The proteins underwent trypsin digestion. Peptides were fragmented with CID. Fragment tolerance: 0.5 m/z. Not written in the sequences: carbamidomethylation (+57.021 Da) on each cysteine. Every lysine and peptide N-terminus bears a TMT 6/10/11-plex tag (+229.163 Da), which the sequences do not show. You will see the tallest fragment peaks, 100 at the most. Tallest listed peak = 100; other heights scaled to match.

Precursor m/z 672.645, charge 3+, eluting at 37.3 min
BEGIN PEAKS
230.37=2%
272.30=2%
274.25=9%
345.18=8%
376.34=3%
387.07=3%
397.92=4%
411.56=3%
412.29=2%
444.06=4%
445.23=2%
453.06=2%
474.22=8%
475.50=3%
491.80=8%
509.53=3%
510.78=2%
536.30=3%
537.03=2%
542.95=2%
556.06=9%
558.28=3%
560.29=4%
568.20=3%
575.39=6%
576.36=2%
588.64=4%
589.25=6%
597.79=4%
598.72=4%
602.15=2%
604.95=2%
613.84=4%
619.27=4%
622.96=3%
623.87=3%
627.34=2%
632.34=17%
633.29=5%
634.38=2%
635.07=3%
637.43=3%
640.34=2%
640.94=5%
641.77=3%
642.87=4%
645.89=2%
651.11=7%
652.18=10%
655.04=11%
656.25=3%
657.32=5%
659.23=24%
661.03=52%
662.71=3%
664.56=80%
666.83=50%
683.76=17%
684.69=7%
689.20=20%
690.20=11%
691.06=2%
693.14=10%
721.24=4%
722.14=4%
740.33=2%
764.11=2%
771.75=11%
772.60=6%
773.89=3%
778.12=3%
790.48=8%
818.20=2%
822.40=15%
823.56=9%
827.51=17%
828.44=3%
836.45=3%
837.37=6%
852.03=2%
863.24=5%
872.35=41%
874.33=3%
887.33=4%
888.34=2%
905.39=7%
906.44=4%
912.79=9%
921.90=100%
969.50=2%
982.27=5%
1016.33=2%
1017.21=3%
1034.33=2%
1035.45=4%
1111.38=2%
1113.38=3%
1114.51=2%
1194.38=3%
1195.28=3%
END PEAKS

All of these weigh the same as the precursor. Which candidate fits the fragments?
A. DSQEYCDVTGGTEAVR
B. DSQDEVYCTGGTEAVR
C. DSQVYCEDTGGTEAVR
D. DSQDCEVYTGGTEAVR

C
Looking at matched b and y ions, we get 12 for A, 11 for B, 18 for C and 9 for D.

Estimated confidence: very high
Peaks accounted for: {"921.90": "b15^2+", "664.56": "b9^2+", "666.83": "precursor-18^3+", "872.35": "b14^2+", "659.23": "b4", "689.20": "y7", "632.34": "y6", "827.51": "b13-18^2+ or y15-18^2+", "683.76": "b10-18^2+", "822.40": "b5", "771.75": "b12^2+", "690.20": "y7 iso1", "693.14": "b10^2+", "823.56": "b5 iso1", "274.25": "y2", "345.18": "y3 or b1", "474.22": "y4", "790.48": "y8", "905.39": "y9", "575.39": "y5", "633.29": "y6 iso1", "597.79": "y11^2+", "560.29": "b3", "906.44": "y9 iso1", "558.28": "y5-17", "1111.38": "b7", "576.36": "y5 iso1"}